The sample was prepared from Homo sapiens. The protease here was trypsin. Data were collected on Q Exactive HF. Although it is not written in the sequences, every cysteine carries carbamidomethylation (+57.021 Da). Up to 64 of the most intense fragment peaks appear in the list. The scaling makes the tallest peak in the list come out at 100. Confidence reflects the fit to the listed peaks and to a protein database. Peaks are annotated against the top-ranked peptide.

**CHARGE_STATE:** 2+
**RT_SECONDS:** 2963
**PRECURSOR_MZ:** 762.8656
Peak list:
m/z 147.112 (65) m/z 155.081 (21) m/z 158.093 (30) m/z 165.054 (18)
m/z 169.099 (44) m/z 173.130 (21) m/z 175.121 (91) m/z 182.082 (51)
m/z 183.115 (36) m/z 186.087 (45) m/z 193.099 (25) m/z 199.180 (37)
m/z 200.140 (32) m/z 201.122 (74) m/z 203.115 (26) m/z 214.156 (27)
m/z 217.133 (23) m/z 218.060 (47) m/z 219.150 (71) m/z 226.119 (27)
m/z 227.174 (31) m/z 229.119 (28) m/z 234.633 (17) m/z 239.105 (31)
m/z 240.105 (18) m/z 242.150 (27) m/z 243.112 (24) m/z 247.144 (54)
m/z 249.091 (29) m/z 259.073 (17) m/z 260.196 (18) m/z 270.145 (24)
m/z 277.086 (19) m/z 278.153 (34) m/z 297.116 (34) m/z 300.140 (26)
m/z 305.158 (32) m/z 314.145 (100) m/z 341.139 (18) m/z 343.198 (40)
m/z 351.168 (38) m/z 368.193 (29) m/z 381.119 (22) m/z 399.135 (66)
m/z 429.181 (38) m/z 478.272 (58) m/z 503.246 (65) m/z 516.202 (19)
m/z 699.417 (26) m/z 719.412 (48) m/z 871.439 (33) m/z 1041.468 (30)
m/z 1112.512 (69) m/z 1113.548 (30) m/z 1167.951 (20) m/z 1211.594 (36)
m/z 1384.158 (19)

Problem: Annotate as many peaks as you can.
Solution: y1 147.112 | y2 278.153 | y4 478.272 | y9 1041.468 | y10 1112.512 | y11 1211.594 | b2 186.087 | b3 314.145 | b3-NH3 297.116 | a2 158.093

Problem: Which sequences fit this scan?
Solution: {"ANQVASDMMVSLMK": "99%"}

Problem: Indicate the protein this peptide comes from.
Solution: A-kinase anchor protein 4 (AKAP4, Q5JQC9), residues 337 to 350.